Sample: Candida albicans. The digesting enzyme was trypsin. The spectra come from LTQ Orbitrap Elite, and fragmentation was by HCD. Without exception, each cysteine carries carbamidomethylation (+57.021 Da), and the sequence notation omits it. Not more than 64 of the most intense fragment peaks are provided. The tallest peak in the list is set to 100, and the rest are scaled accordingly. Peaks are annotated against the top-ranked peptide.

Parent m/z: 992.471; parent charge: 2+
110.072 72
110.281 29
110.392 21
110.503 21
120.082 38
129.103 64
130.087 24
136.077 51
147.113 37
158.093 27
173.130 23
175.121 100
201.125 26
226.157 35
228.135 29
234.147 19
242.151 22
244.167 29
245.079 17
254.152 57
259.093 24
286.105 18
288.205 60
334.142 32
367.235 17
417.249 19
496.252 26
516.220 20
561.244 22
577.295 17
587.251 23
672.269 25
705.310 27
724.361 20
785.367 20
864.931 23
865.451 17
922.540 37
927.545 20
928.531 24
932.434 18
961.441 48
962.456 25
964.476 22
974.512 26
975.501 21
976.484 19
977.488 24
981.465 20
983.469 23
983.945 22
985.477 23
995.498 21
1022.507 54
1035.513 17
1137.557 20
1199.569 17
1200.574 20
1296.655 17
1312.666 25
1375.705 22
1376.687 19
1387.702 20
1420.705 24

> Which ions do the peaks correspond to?
y1 147.113; y2 234.147; y5 577.295; y6 724.361; y9 981.465; y11 1199.569; y12 1312.666; b5 672.269; b6 785.367; b7 932.434; y1-H2O 129.103; y1-NH3 130.087; parent-H2O++ 983.469; parent-NH3++ 983.945; internal GEF 334.142; imm(H) 110.072; imm(F) 120.082; imm(Y) 136.077; y11 13C 1200.574

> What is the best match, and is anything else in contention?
{"YQDHQLFAAGEFTNQSK": "99%"}

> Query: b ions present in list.
b5, b6 and b7.

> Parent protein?
Amine oxidase (AMO2, Q59KV5), residues 565 to 581.